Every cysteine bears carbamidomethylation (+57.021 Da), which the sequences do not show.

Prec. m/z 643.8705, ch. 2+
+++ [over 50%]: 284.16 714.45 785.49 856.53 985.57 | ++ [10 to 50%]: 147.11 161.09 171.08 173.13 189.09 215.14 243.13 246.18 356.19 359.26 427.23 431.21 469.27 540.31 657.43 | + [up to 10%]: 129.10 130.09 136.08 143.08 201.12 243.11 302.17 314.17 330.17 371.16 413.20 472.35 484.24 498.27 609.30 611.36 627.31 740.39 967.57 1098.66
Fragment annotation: 856.53 y9; 985.57 y10; 785.49 y8; 714.45 y7; 284.16 b3-H2O; 189.09 b2; 243.13 internal-IE; 161.09 a2; 246.18 y2; 215.14 internal-IE-CO; 147.11 y1; 173.13 internal-SI-CO; 356.19 internal-GGQL; 359.26 y3; 657.43 y6; 171.08 b2-H2O; 431.21 b4; 302.17 b3; 129.10 y1-H2O; 330.17 internal-SIE; 243.11 internal-GGQ; 1098.66 y11; 967.57 y10-H2O; 472.35 y4; 484.24 b5-H2O; 130.09 y1-NH3; 413.20 b4-H2O; 143.08 internal-AA; 201.12 internal-SI
Best candidate: TSIEAAGGQLIVK [0.99]
Modified residues: none; Formula: C56H99N15O19; Monoisotopic mass: 1285.7242 Da; Precursor error: +1.8 ppm; Explained intensity: 88%; Taxon: Verticillium dahliae; Neutral mass: 1285.726 Da; Residues whose order the peaks leave open: T1-S2, G8-Q9

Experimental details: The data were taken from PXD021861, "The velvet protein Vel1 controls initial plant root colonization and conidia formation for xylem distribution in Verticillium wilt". Derived from Verticillium dahliae JR2. Recorded for this sample: strain: JR2; material: mycelium; medium: potato dextrose medium; time: 72 h growth; extract: GFP-Trap affinity pull-down. The peptides result from digestion with trypsin. The data come from Q Exactive HF. Fragment m/z values are singly charged equivalents where a charge could be assigned, and as recorded otherwise.